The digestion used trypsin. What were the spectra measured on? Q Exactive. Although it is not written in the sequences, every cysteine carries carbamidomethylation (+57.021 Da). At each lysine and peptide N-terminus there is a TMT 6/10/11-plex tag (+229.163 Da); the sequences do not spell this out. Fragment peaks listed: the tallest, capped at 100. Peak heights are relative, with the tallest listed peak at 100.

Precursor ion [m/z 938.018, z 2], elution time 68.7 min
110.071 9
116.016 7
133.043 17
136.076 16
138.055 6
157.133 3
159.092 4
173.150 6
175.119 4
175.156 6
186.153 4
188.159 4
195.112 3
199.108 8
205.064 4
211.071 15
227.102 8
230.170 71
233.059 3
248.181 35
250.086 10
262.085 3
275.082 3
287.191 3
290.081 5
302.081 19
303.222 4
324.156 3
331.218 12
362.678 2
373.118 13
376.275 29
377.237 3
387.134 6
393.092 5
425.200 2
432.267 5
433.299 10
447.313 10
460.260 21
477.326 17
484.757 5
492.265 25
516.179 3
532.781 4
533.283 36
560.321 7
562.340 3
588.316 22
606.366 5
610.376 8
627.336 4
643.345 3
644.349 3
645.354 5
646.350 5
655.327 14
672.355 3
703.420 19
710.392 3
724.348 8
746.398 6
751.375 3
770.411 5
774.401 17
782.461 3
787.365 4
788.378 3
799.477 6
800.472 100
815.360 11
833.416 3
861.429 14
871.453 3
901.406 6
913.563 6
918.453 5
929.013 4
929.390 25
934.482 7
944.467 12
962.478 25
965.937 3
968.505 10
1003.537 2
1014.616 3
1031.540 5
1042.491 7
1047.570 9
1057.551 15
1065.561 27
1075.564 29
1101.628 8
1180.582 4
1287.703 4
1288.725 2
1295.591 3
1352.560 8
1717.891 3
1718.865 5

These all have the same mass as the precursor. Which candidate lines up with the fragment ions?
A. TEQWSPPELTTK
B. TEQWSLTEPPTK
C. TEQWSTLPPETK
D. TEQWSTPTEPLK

Answer: C, TEQWSTLPPETK. b and y ions matched to peaks: 11 for A, 13 for B, 16 for C and 12 for D.

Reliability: confident
Ions assigned: immonium W (159.092), intact tag (230.170), a1 (303.222), PPE internal (324.156), b1 (331.218), y1 (376.275), a2 (432.267), b2 (460.260), y2 (477.326), a3 (560.321), b3 (588.316), y3 (606.366), y4 (703.420), b4 (774.401), y5-H2O (782.461), y5 (800.472), b5 (861.429), y6 (913.563), prec-H2O(2+) (929.013), a6 (934.482), b6-H2O (944.467), b6 (962.478), y7 (1014.616), a7 (1047.570), b7-H2O (1057.551), b7 (1075.564), y8 (1101.628), y9 (1287.703)